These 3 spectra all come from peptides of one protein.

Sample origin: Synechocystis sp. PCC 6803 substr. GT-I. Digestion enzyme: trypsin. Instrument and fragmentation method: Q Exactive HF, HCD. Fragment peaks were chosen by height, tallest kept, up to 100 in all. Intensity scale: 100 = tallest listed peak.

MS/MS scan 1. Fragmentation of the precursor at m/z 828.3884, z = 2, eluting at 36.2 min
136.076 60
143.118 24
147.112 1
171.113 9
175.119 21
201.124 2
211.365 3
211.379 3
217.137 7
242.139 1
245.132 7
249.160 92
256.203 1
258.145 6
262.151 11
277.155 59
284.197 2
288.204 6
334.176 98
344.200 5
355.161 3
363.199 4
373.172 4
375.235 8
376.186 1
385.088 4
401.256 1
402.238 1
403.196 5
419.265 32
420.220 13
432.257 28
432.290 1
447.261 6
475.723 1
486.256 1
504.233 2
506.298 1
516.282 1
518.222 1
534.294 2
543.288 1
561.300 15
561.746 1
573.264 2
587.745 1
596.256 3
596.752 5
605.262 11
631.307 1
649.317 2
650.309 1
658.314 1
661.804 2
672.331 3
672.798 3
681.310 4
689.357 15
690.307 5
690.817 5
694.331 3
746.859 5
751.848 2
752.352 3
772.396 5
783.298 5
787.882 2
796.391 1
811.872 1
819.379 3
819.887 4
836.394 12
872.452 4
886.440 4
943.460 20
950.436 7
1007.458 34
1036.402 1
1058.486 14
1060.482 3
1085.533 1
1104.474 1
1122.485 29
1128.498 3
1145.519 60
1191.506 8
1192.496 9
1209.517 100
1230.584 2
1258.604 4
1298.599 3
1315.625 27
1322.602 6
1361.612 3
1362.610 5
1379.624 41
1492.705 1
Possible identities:
- YLGISDGNM[Oxidation]QEGSLR (prob. 99%)
Peak annotations: 175.119: y1; 288.204: y2; 375.235: y3; 432.257: y4; 561.300: y5; 689.357: y6; 836.394: y7; 950.436: y8; 475.723: y8++; 1007.458: y9; 504.233: y9++; 1122.485: y10; 561.746: y10++; 1209.517: y11; 605.262: y11++; 1322.602: y12; 661.804: y12++; 1379.624: y13; 1492.705: y14; 746.859: y14++; 277.155: b2; 334.176: b3; 447.261: b4; 534.294: b5; 649.317: b6; 543.288: y5-H2O; 672.331: y6-NH3; 772.396: y7-CH4SO; 886.440: y8-CH4SO; 943.460: y9-CH4SO; 1058.486: y10-CH4SO; 1104.474: y10-H2O; 1145.519: y11-CH4SO; 1191.506: y11-H2O; 1192.496: y11-NH3; 573.264: y11-CH4SO++; 596.256: y11-H2O++; 596.752: y11-NH3++; 1258.604: y12-CH4SO; 1315.625: y13-CH4SO; 1361.612: y13-H2O; 681.310: y13-H2O++; 516.282: b5-H2O; 631.307: b6-H2O; 249.160: a2; 419.265: a4; 506.298: a5; 796.391: prec-CH4SO++; 819.379: prec-H2O++; 143.118: internal LG-CO; 171.113: internal LG; 201.124: internal IS; 258.145: internal GIS; 284.197: internal LGI; 373.172: internal GISD; 136.076: Y immonium; 819.887: prec-H2O++ iso1; 1362.610: y13-H2O iso1

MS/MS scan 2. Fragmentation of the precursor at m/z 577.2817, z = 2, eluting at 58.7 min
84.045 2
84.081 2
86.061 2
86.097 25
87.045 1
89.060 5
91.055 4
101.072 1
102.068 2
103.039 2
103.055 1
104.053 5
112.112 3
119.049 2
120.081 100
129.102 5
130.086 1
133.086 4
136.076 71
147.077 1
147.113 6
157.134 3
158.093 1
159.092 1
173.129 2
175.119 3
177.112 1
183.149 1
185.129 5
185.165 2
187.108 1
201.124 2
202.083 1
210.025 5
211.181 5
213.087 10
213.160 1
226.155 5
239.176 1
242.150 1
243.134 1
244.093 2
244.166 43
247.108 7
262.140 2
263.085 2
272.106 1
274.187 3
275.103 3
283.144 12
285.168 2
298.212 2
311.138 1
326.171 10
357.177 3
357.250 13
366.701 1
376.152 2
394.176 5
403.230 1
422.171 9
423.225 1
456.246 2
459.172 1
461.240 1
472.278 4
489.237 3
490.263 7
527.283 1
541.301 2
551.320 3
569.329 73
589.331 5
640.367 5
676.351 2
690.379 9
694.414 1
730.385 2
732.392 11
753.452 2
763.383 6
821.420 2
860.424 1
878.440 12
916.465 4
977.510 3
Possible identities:
- [Gln->pyro-Glu]-QYFYPDLPK (prob. 99%)
Peak annotations: 147.113: y1; 244.166: y2; 357.250: y3; 472.278: y4; 569.329: y5; 285.168: y5++; 732.392: y6; 366.701: y6++; 275.103: b2; 422.171: b3; 129.102: y1-H2O; 130.086: y1-NH3; 226.155: y2-H2O; 551.320: y5-H2O; 84.045: a1; 247.108: a2; 394.176: a3; 213.087: internal PD; 283.144: internal YF-CO; 311.138: internal YF; 326.171: internal PDL; 376.152: internal YPD; 423.225: internal PDLP; 489.237: internal YPDL; 84.081: K-NH3 immonium; 86.097: L/I immonium; 101.072: Q immonium; 120.081: F immonium; 136.076: Y immonium

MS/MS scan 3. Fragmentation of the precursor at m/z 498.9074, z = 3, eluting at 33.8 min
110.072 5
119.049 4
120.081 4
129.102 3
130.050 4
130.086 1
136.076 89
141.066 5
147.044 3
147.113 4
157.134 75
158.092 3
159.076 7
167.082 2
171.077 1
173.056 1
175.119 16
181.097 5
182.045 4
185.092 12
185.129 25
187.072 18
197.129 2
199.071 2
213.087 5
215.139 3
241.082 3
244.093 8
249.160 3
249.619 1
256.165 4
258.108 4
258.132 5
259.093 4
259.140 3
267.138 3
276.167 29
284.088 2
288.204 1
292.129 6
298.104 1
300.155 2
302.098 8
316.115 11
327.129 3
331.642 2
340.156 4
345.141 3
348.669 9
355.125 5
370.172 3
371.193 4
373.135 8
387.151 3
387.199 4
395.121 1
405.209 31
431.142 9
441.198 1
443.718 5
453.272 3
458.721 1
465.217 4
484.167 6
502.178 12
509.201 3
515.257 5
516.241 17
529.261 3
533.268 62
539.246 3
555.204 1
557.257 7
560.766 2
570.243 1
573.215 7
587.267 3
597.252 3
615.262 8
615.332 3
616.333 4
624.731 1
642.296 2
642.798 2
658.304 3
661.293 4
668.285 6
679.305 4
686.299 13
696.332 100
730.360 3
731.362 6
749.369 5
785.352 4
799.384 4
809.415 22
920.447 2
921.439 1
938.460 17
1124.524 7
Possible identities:
- AIADGEEIYQETR (prob. 99%)
Peak annotations: 175.119: y1; 276.167: y2; 405.209: y3; 533.268: y4; 267.138: y4++; 696.332: y5; 348.669: y5++; 809.415: y6; 938.460: y7; 1124.524: y9; 185.129: b2; 256.165: b3; 371.193: b4; 557.257: b6; 686.299: b7; 799.384: b8; 158.092: y1-NH3; 259.140: y2-NH3; 387.199: y3-H2O; 515.257: y4-H2O; 516.241: y4-NH3; 258.132: y4-H2O++; 679.305: y5-NH3; 340.156: y5-NH3++; 920.447: y7-H2O; 921.439: y7-NH3; 539.246: b6-H2O; 668.285: b7-H2O; 157.134: a2; 529.261: a6; 658.304: a7; 159.076: internal AD-CO; 173.056: internal DG; 187.072: internal AD; 241.082: internal EE-H2O; 244.093: internal ADG; 258.108: internal QE; 259.093: internal EE; 284.088: internal DGE-H2O; 292.129: internal YQ; 298.104: internal GEE-H2O; 300.155: internal IAD; 302.098: internal DGE; 316.115: internal GEE; 373.135: internal ADGE; 431.142: internal DGEE; 136.076: Y immonium

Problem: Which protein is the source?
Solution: Aspartyl/glutamyl-tRNA(Asn/Gln) amidotransferase subunit B (gatB, P74215).

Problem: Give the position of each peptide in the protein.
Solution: QYFYPDLPK (87-95), YLGISDGNMQEGSLR (196-210), AIADGEEIYQETR (254-266).

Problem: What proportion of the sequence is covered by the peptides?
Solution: The peptides include 37 of the 495 residues of the protein (7%).